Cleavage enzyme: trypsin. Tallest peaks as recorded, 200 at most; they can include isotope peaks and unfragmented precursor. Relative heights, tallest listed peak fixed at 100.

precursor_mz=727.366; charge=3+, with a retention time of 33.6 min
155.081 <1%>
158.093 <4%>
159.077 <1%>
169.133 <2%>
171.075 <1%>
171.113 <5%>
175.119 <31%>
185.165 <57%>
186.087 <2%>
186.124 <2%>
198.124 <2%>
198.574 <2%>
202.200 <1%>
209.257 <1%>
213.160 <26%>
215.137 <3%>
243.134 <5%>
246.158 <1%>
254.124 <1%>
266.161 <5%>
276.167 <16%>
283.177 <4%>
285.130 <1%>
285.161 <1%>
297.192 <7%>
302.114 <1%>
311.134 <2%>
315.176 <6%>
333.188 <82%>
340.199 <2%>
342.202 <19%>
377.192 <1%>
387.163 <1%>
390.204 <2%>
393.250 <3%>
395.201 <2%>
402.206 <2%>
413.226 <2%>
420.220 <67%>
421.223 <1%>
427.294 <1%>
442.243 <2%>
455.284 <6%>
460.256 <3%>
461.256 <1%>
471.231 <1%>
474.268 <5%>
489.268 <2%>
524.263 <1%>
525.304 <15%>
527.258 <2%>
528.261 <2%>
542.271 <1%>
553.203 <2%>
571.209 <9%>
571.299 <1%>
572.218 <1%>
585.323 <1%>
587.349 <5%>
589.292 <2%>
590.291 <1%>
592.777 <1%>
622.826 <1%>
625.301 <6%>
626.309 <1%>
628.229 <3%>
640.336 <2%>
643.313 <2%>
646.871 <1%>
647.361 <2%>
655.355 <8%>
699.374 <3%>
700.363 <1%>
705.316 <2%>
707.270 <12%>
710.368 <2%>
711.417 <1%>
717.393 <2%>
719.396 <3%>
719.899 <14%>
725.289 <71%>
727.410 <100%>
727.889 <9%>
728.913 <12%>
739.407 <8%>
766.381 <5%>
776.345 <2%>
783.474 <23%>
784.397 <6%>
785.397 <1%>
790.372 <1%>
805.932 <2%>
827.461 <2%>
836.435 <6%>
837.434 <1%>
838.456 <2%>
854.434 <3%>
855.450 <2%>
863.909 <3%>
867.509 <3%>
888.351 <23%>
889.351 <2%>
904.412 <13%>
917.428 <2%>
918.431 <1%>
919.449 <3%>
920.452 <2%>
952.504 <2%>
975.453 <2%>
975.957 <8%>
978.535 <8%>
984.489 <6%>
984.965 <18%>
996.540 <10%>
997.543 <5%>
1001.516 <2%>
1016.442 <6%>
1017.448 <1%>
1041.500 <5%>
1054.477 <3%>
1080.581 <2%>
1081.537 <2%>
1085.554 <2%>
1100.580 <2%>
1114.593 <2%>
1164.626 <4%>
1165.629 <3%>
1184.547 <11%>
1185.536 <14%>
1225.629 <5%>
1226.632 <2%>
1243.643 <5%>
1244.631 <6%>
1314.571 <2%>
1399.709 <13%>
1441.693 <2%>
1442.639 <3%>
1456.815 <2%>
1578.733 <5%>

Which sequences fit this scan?
VIELFHKEPAKYPGC[Trioxidation]SGTR - 90%

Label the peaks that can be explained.
| m/z | ion |
|---|---|
| 175.12 | y1 |
| 276.17 | y2 |
| 333.19 | y3 |
| 420.22 | y4 |
| 571.21 | y5 |
| 628.23 | y6 |
| 725.29 | y7 |
| 888.35 | y8 |
| 1016.44 | y9 |
| 1184.55 | y11 |
| 592.78 | y11²⁺ |
| 1578.73 | y14 |
| 213.16 | b2 |
| 342.20 | b3 |
| 455.28 | b4 |
| 739.41 | b6 |
| 867.51 | b7 |
| 996.54 | b8 |
| 646.87 | b11²⁺ |
| 158.09 | y1-NH3 |
| 315.18 | y3-H2O |
| 402.21 | y4-H2O |
| 553.20 | y5-H2O |
| 707.27 | y7-H2O |
| 975.45 | y17-H2O²⁺ |
| 975.96 | y17-NH3²⁺ |
| 978.54 | b8-H2O |
| 719.40 | b12-H2O²⁺ |
| 185.17 | a2 |
| 427.29 | a4 |
| 711.42 | a6 |
| 155.08 | internal PG |
| 159.08 | internal GT |
| 215.14 | internal IE-CO |
| 243.13 | internal IE |
| 266.16 | internal HK |
| 297.19 | internal PAK |
| 377.19 | internal HKE-H2O |
| 390.20 | internal ELF |
| 395.20 | internal HKE |
| 413.23 | internal FHK |
| 460.26 | internal PAKY |
| 527.26 | internal ELFH |
| 542.27 | internal FHKE |
| 421.22 | y4+i |
| 461.26 | internal PAKY+i |
| 528.26 | internal ELFH+i |
| 572.22 | y5+i |
| 889.35 | y8+i |
| 997.54 | b8+i |
| 1017.45 | y9+i |

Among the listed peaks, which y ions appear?
y1, y2, y3, y4, y5, y6, y7, y8, y9, y11 and y14.

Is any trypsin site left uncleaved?
No cut occurred after K7 and K11, so the count is 2.

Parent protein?
5-oxoprolinase (SMACR_03136, A0A8S8ZXX1), residues 939 to 957.

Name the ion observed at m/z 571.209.
The signal at m/z 571.209 is annotated y5: the last 5 residues (CSGTR), charge 1+.